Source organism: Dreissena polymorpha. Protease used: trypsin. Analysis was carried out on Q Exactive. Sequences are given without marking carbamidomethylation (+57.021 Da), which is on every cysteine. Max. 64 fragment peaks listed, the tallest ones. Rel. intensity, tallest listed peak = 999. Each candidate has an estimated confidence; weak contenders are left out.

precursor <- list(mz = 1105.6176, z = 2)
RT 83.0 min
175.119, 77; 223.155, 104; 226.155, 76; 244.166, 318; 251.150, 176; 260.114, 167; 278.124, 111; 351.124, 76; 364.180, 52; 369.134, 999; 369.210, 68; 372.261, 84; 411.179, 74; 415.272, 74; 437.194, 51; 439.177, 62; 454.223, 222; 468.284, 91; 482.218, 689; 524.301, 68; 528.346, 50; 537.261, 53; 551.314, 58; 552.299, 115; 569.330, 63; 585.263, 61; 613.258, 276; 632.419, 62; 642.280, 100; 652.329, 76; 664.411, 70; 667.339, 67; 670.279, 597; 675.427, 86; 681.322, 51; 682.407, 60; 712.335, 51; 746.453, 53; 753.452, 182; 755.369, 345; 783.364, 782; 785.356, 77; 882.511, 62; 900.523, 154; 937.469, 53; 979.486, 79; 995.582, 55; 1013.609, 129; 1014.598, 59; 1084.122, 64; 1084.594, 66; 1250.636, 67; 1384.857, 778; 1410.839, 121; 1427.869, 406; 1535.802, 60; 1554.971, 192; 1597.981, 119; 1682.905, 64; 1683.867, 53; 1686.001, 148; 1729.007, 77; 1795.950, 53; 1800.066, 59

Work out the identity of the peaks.
244.166 y2 +PK, 415.272 y3 +K[Carbamyl], 528.346 y4 +L, 675.427 y5 +F, 746.453 y6 +A, 1427.869 y13, 1597.981 y15 +GL, 1729.007 y16 +M, 369.134 b3 +ACH, 482.218 b4 +L, 613.258 b5 +M, 670.279 b6 +G, 783.364 b7 +L, 979.486 b9 +PV, 1250.636 b12 +TAV, 1535.802 b15 +TLA, 1795.950 b17 +FL, 226.155 y2-H2O, 1410.839 y13-NH3, 351.124 b3-H2O, 667.339 b13-H2O 2+, 454.223 a4, 585.263 a5, 755.369 a7, 223.155 internal HL-CO, 251.150 internal HL, 411.179 internal CHL, 468.284 internal PVTAV, 569.330 internal PVTAVT

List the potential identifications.
ACHLMGLPVTAVTLAFLK[Carbamyl]PK
Confidence in the match: 0.90

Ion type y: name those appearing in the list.
y2, y3, y4, y5, y6, y13, y15 and y16.

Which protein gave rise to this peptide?
Myosin motor domain-containing protein (DPMN_026642, A0A9D4RDQ0), residues 282 to 301.

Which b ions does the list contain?
b3, b4, b5, b6, b7, b9, b12, b15 and b17.

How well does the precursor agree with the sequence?
m/z calculated: 1105.6130. Resulting error: +4.1 ppm.